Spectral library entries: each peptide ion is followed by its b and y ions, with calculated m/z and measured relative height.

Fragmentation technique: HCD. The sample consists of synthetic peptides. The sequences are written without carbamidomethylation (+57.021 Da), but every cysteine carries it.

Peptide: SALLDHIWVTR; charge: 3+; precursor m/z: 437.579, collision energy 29
159.0764; 47% (b2)
175.1190; 15% (y1)
272.1605; 7% (b3)
276.1666; 11% (y2)
375.2350; 17% (y3)
406.2323; 56% (y6++)
463.7458; 46% (y7++)
520.2878; 70% (y8++)
561.3143; 94% (y4)
576.8298; 100% (y9++)
612.3484; 18% (y10++)
674.3984; 55% (y5)
811.4573; 19% (y6)
926.4843; 28% (y7)
1039.5684; 5% (y8)

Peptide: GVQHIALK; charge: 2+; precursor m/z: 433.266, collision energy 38
147.1128; 100% (y1)
157.0972; 23% (b2)
260.1969; 25% (y2)
331.2340; 24% (y3)
422.2146; 24% (b4)
444.3181; 19% (y4)
535.2987; 13% (b5)
581.3770; 13% (y5)
606.3358; 20% (b6)
709.4355; 7% (y6)

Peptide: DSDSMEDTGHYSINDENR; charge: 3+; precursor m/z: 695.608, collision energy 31
175.1190; 50% (y1)
203.0663; 70% (b2)
289.1619; 27% (y2)
318.0932; 23% (b3)
405.1252; 24% (b4)
418.2045; 45% (y3)
533.2314; 15% (y4)
574.2599; 49% (y9++)
602.7707; 19% (y10++)
647.2744; 55% (y5)
653.2946; 47% (y11++)
710.8080; 66% (y12++)
760.3584; 30% (y6)
775.3293; 77% (y13++)
840.8495; 55% (y14++)
847.3904; 92% (y7)
884.3656; 68% (y15++)
941.8790; 44% (y16++)
1010.4537; 100% (y8)
1147.5127; 29% (y9)
1204.5342; 22% (y10)

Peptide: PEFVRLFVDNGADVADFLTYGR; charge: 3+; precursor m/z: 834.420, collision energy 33
175.1190; 10% (y1)
227.1026; 30% (b2)
232.1404; 7% (y2)
315.1739; 4% (b5++)
371.7159; 4% (b6++)
374.1711; 10% (b3)
395.2037; 12% (y3)
445.2502; 10% (b7++)
496.2514; 30% (y4)
552.2979; 9% (b9++)
609.3355; 36% (y5)
629.3406; 15% (b5)
637.8300; 14% (b11++)
673.3486; 4% (b12++)
730.8621; 31% (b13++)
742.4246; 7% (b6)
756.4039; 61% (y6)
871.4308; 57% (y7)
873.4283; 9% (b16++)
889.4930; 24% (b7)
942.4680; 100% (y8)
988.5615; 29% (b8)
1015.0105; 4% (y18++)
1041.5364; 27% (y9)
1103.5884; 29% (b9)
1138.0790; 13% (y20++)
1156.5634; 40% (y10)
1202.6002; 6% (y21++)
1217.6313; 11% (b10)
1227.6005; 11% (y11)
1274.6528; 9% (b11)
1284.6219; 8% (y12)
1345.6899; 5% (b12)
1398.6648; 4% (y13)
1460.7168; 21% (b13)
1513.6918; 4% (y14)
1745.8494; 3% (b16)